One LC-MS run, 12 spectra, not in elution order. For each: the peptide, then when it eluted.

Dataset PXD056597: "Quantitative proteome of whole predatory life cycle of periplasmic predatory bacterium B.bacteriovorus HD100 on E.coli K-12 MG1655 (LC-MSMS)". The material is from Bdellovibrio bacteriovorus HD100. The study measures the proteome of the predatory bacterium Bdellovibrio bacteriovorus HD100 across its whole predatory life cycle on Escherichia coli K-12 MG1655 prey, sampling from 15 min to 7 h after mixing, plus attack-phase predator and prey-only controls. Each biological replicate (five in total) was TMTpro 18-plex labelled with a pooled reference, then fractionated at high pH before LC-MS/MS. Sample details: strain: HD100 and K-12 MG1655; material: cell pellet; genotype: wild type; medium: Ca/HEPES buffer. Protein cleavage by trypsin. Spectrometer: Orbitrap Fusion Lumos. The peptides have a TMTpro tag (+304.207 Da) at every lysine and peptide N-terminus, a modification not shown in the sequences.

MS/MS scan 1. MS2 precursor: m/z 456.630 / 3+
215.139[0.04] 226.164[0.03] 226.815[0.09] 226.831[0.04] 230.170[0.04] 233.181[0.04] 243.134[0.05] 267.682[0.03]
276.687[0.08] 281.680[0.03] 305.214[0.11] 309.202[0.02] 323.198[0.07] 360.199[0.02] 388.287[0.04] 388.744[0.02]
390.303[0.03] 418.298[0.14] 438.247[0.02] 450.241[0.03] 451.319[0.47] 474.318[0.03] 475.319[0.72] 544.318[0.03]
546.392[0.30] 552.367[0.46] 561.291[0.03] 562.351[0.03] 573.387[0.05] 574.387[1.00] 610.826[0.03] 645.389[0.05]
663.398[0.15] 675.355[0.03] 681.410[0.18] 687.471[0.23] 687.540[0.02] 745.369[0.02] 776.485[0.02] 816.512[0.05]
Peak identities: 451.319 = y1 +K | 226.164 = y1^2 | 552.367 = y2 +T | 276.687 = y2^2 | 681.410 = y3 +E | 418.298 = b1 +L | 475.319 = b2 +G | 574.387 = b3 +V | 687.471 = b4 +L | 816.512 = b5 +E | 267.682 = y2-18^2 | 663.398 = y3-18 | 776.485 = y4-18 | 388.744 = y4-18^2 | 390.303 = a1 | 546.392 = a3 | 215.139 = internal LE-28 | 243.134 = internal LE | 305.214 = cleaved tag
Putative peptide: LGVLETK (0.95)
RT (min): 68.3

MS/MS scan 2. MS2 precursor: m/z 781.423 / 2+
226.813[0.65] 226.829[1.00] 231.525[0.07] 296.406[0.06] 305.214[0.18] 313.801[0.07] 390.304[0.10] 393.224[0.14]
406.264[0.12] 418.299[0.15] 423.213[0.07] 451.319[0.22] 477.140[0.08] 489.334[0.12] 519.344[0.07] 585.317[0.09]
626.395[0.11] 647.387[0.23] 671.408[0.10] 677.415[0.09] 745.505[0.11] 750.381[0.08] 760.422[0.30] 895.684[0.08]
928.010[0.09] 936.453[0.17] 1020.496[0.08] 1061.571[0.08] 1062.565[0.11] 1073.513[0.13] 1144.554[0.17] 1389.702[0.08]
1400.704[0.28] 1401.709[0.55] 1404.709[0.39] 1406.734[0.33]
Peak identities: 393.224 = y3 +FAR | 750.381 = y6 +VEE | 936.453 = y7 +W | 1073.513 = y8 +H | 1144.554 = y9 +A | 418.299 = b1 +L | 489.334 = b2 +A | 626.395 = b3 +H | 585.317 = b7^2 | 390.304 = a1 | 305.214 = cleaved tag
Putative peptide: LAHWVEEFAR (0.98)
Probable second peptide in the scan: TIASFQQQLSDM[+15.9949]GYK (3+), giving 451.319 = y1 | 519.344 = b2 | 671.408 = y3 | 677.415 = b4 | 1020.496 = y6 | 1389.702 = y9
RT (min): 82.4

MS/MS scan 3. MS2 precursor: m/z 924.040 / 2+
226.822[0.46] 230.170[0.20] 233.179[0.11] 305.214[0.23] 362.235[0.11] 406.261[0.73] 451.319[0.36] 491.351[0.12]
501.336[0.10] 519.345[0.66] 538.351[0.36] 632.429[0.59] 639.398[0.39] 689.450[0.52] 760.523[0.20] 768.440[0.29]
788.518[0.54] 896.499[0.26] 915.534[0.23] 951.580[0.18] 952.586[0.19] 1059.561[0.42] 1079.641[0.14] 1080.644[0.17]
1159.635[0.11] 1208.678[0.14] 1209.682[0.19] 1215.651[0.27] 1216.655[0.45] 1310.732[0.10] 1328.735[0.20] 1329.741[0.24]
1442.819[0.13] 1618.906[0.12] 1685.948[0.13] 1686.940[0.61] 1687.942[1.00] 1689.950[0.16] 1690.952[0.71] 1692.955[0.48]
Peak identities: 451.319 = y1 +K | 538.351 = y2 +S | 639.398 = y3 +T | 768.440 = y4 +E | 896.499 = y5 +Q | 1059.561 = y6 +Y | 1215.651 = y8 +GV | 1328.735 = y9 +L | 406.261 = b1 +T | 519.345 = b2 +I | 632.429 = b3 +L | 689.450 = b4 +G | 788.518 = b5 +V | 951.580 = b6 +Y | 1079.641 = b7 +Q | 1208.678 = b8 +E | 1310.732 = y9-18 | 501.336 = b2-18 | 491.351 = a2 | 760.523 = a5 | 915.534 = precursor-17^2 | 305.214 = cleaved tag | 952.586 = b6 M+1 | 1080.644 = b7 M+1 | 1209.682 = b8 M+1 | 1329.741 = y9 M+1
Putative peptide: TILGVYQETSK (0.99)
RT (min): 69.9

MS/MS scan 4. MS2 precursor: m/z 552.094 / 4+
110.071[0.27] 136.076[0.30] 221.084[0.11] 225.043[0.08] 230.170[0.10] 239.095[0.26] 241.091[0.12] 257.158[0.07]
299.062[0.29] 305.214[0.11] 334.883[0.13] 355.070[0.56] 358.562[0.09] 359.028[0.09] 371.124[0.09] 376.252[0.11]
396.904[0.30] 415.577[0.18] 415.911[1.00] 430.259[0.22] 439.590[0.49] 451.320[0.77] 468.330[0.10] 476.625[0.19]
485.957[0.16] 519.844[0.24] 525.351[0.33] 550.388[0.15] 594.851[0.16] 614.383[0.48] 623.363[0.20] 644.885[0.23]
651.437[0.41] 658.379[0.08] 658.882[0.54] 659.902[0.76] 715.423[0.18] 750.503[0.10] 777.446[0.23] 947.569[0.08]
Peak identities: 451.320 = y1 +K | 550.388 = y2 +V | 651.437 = y3 +T | 750.503 = y4 +V | 468.330 = b3^2 +KVV | 525.351 = b4^2 +N | 659.902 = b7^2 +PGD | 485.957 = b8^3 +H | 110.071 = immonium H | 305.214 = cleaved tag
Putative peptide: KVVNPGDHVTVK (0.99)
RT (min): 48.7

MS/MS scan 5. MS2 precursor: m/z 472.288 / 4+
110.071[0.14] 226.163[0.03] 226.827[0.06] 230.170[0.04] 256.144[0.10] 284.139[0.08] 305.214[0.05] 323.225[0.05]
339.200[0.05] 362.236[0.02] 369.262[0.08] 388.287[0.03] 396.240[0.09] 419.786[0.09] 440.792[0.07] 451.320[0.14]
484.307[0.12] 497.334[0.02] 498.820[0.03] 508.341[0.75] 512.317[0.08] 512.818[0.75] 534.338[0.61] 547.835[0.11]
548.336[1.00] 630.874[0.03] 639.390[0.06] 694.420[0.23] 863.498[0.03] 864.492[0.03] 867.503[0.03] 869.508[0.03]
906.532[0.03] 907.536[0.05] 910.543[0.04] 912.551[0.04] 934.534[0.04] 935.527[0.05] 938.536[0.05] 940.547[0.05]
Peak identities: 451.320 = y1 +K | 226.163 = y1^2 | 508.341 = y2 +G | 694.420 = y3 +W | 396.240 = y4^2 +P | 369.262 = b1^2 +K | 419.786 = b2^2 +T | 484.307 = b3^2 +E | 512.818 = b4^2 +G | 548.336 = b5^2 +A | 339.200 = y3-17^2 | 256.144 = internal PW-28 | 284.139 = internal PW | 305.214 = cleaved tag
Putative peptide: KTEGAPWGK (0.99)
RT (min): 53.3

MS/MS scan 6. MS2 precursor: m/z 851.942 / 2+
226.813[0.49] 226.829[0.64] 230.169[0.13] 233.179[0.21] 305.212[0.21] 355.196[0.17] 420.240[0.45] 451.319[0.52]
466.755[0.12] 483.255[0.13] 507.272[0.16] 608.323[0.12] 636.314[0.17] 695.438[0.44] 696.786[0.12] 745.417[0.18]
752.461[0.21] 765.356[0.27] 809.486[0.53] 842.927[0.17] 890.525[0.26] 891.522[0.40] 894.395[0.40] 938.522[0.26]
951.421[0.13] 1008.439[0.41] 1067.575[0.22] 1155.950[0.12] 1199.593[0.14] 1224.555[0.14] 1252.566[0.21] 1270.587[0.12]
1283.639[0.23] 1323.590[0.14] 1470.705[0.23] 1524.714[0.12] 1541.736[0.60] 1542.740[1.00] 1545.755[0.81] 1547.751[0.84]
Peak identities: 451.319 = y1 +K | 695.438 = y3 +PF | 752.461 = y4 +G | 809.486 = y5 +G | 938.522 = y6 +E | 1067.575 = y7 +E | 1283.639 = y9 +SE | 420.240 = b1 +D | 507.272 = b2 +S | 636.314 = b3 +E | 765.356 = b4 +E | 894.395 = b5 +E | 951.421 = b6 +G | 1008.439 = b7 +G | 1252.566 = b9 +PF | 608.323 = a3 | 842.927 = precursor-18^2 | 305.212 = cleaved tag
Putative peptide: DSEEEGGPFK (0.99)
RT (min): 51.4

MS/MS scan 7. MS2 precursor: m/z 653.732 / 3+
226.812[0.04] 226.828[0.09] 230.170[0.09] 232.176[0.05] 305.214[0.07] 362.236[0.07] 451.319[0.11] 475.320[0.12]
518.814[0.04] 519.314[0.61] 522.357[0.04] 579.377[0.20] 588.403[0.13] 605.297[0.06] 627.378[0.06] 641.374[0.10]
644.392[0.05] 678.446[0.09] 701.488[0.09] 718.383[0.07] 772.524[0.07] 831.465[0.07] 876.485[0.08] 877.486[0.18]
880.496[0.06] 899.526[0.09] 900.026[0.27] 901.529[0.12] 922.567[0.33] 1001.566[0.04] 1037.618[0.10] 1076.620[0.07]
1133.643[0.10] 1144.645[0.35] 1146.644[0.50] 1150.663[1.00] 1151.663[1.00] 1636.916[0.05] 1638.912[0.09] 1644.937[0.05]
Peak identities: 451.319 = y1 +K | 522.357 = y2 +A | 579.377 = y3 +G | 678.446 = y4 +V | 922.567 = y6 +PF | 1037.618 = b4 | 519.314 = b4^2 | 641.374 = b6^2 +PF | 305.214 = cleaved tag
Putative peptide: QKGDPFVGAK (0.99)
Probable second peptide in the scan: GIILAGGSGTR (2+), giving 475.320 = b2 | 588.403 = b3 | 605.297 = y7 | 701.488 = b4 | 718.383 = y8 | 772.524 = b5 | 831.465 = y9
RT (min): 55.5

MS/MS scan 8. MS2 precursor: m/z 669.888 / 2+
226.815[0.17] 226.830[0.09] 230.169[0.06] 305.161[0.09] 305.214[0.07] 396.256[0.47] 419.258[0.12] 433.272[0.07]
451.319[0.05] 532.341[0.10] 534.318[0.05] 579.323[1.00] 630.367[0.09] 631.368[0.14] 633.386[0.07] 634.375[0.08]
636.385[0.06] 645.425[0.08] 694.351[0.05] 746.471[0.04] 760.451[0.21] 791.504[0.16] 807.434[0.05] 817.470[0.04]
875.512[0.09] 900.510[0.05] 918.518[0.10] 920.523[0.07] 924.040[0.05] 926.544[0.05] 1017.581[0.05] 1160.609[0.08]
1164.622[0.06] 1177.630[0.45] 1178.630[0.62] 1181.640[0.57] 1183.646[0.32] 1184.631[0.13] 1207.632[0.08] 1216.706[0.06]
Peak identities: 579.323 = y5 | 694.351 = y6 +D | 807.434 = y7 +L | 920.523 = y8 +I | 419.258 = b1 +N | 532.341 = b2 +I | 645.425 = b3 +L | 760.451 = b4 +D | 817.470 = b5 +G | 918.518 = b6 +T | 1017.581 = b7 +V | 305.161 = y2-17 | 900.510 = b6-18 | 305.214 = cleaved tag
Putative peptide: NILDGTVFR (0.99)
Probable second peptide in the scan: QTVLEIIDPSKR (3+), giving 534.318 = b2 | 633.386 = b3 | 746.471 = b4 | 791.504 = y4 | 875.512 = b5 | 1216.706 = b8
RT (min): 76.4

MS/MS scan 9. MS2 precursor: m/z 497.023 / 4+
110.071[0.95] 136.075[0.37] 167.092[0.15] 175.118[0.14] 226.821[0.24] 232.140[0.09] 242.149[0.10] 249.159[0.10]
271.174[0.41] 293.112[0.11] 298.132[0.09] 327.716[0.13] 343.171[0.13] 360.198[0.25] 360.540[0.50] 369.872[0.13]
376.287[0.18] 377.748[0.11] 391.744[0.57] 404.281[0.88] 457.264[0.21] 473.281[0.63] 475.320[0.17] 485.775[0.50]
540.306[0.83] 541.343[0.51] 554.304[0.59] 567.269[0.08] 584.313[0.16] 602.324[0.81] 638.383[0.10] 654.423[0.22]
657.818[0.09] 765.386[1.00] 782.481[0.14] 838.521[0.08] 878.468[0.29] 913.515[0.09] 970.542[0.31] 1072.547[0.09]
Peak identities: 175.118 = y1 +R | 232.140 = y2 +G | 360.198 = y3 +Q | 473.281 = y4 +L | 602.324 = y5 +E | 765.386 = y6 +Y | 878.468 = y7 +L | 1072.547 = y9 +GH | 404.281 = b1 +V | 541.343 = b2 +H | 271.174 = b2^2 | 654.423 = b3 +L | 327.716 = b3^2 | 782.481 = b4 +Q | 391.744 = b4^2 | 913.515 = b5 +M | 457.264 = b5^2 | 970.542 = b6 +G | 485.775 = b6^2 | 554.304 = b7^2 +H | 369.872 = b7^3 | 343.171 = y3-17 | 584.313 = y5-18 | 657.818 = y11-17^2 | 376.287 = a1 | 242.149 = internal LQ | 293.112 = internal YE | 110.071 = immonium H | 136.075 = immonium Y
Putative peptide: VHLQMGHLYELQGR (0.99)
RT (min): 61.5

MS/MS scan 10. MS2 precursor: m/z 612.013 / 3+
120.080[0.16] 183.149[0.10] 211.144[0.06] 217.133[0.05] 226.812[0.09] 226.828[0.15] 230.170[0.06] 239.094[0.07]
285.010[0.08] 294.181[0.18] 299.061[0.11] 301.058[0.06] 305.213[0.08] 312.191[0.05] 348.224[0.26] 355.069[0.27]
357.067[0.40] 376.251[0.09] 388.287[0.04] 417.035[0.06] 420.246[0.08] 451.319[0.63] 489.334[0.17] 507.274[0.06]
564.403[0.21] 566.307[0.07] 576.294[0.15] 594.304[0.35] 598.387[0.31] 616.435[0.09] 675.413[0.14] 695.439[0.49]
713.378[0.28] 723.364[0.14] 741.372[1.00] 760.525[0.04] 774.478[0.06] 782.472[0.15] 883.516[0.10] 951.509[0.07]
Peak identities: 451.319 = y1 +K | 598.387 = y2 +F | 695.439 = y3 +P | 348.224 = y3^2 | 782.472 = y4 +S | 883.516 = y5 +T | 507.274 = b2 +DS | 594.304 = b3 +S | 741.372 = b4 +F | 951.509 = b6 +PL | 576.294 = b3-18 | 723.364 = b4-18 | 566.307 = a3 | 713.378 = a4 | 183.149 = internal PL-28 | 211.144 = internal PL | 294.181 = internal PLT-18 | 312.191 = internal PLT | 120.080 = immonium F | 305.213 = cleaved tag
Putative peptide: DSSFPLTSPFK (0.99)
RT (min): 80.2

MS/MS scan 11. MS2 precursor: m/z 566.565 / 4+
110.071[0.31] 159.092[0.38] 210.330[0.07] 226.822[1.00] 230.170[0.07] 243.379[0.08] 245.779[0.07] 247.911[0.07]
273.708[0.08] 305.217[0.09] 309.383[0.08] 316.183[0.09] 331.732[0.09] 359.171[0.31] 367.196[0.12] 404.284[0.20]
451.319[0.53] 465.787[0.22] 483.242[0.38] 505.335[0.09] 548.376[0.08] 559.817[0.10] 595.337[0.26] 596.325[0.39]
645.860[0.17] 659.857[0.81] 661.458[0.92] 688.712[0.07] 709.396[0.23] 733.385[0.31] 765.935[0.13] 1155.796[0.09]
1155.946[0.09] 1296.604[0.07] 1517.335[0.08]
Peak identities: 483.242 = y4 | 596.325 = y5 +L | 733.385 = y6 +H | 367.196 = y6^2 | 465.787 = b5^2 | 559.817 = b7^2 +MG | 595.337 = b8^2 +A | 659.857 = b9^2 +E | 709.396 = b10^2 +V | 765.935 = b11^2 +I | 110.071 = immonium H | 305.217 = cleaved tag
Putative peptide: RILQDMGAEVIHLGHNR (0.99)
RT (min): 71.5

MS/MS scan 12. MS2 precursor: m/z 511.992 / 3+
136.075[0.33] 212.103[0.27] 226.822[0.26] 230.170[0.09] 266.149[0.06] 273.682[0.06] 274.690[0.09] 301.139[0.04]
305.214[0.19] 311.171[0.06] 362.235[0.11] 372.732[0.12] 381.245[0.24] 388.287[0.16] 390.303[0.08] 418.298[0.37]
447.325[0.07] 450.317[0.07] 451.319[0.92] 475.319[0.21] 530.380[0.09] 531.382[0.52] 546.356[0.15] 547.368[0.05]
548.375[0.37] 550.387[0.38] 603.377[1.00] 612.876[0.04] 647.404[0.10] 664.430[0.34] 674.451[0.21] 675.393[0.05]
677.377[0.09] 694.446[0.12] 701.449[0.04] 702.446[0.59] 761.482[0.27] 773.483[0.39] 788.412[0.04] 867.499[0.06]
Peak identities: 451.319 = y1 +K | 550.387 = y2 +V | 664.430 = y3 +N | 761.482 = y4 +P | 381.245 = y4^2 | 362.235 = b1 +G | 475.319 = b2 +I | 546.356 = b3 +A | 603.377 = b4 +G | 702.446 = b5 +V | 773.483 = b6 +A | 647.404 = y3-17 | 372.732 = y4-17^2 | 447.325 = a2 | 674.451 = a5 | 212.103 = internal PN | 311.171 = internal PNV | 305.214 = cleaved tag
Putative peptide: GIAGVAPNVK (0.99)
RT (min): 59.4